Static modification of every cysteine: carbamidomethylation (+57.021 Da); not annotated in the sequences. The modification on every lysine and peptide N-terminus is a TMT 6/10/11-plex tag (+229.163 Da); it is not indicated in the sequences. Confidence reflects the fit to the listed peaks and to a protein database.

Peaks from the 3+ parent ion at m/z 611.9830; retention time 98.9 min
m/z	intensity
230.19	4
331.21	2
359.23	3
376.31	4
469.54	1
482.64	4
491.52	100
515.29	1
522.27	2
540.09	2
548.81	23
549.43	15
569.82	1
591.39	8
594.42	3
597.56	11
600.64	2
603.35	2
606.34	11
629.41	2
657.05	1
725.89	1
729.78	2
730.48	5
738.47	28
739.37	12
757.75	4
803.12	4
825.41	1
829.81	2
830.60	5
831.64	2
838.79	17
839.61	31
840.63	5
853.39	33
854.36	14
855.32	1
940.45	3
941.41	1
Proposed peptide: EYTDDSFTNRK, 0.99
Chemical formula: C74[13C]8H126N18[15N]2O27 | Monoisotopic mass: 1832.9310 Da | Precursor mass error: -2.1 ppm | Share of listed intensity explained: 61% | Source protein: Ceruloplasmin (Cp, P13635) | Position in protein: 426-436 | Organism: Rattus norvegicus | Precursor neutral mass: 1832.927 Da | Stretches of unproven order: T3-D4, F7-R10
Peaks accounted for: y6^2 491.52, b5 853.39, b4 or y10^2 738.47, y7^2 548.81, b5+i 854.36, y8-H2O^2 597.56, y1 376.31, b6 940.45, b1 359.23, y3-NH3 629.41, a1 331.21, b2 522.27, b6+i 941.41

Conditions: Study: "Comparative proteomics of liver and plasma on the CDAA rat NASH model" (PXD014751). Species of origin: Rattus norvegicus. Recorded for this sample: strain: Han Wistar (RjHan:WI); time: 12 weeks on diet; diet: CDAA and CSAA animals mixed in one TMT plex. The peptides result from digestion with trypsin. The instrument was Orbitrap Fusion Lumos, and the fragmentation method was CID. Fragment tolerance: 0.5 m/z.